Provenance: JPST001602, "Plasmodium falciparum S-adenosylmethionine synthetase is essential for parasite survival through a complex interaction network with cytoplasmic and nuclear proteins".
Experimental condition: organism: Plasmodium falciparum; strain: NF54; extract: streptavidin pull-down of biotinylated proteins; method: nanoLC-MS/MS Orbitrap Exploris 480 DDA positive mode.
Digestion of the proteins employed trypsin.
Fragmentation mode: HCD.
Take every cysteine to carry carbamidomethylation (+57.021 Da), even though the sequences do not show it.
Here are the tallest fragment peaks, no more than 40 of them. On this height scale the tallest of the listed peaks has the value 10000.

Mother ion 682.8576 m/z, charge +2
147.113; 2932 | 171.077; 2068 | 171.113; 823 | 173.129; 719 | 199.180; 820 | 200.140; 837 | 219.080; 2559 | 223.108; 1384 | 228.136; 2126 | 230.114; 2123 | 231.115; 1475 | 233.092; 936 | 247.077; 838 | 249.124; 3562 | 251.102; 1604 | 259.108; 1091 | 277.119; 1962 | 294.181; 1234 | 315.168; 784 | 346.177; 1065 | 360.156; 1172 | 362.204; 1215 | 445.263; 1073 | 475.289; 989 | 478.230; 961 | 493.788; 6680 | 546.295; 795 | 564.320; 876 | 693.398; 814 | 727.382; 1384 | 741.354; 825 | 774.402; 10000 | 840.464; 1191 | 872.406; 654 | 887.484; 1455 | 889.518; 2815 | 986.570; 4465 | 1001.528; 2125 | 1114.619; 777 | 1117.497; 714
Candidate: YSLNLPSDLSQK
Est. probability: 0.99
Modifications: none
Calculated mass: 1363.6983 Da
Explained intensity: 36%
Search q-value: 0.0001
Fragment ions: 774.40 = y7; 147.11 = y1; 1001.53 = y9; 251.10 = b2; 887.48 = y8; 223.11 = a2; 362.20 = y3; 346.18 = b3-H2O; 475.29 = y4; 478.23 = b4; 233.09 = b2-H2O; 315.17 = internal SLN; 1114.62 = y10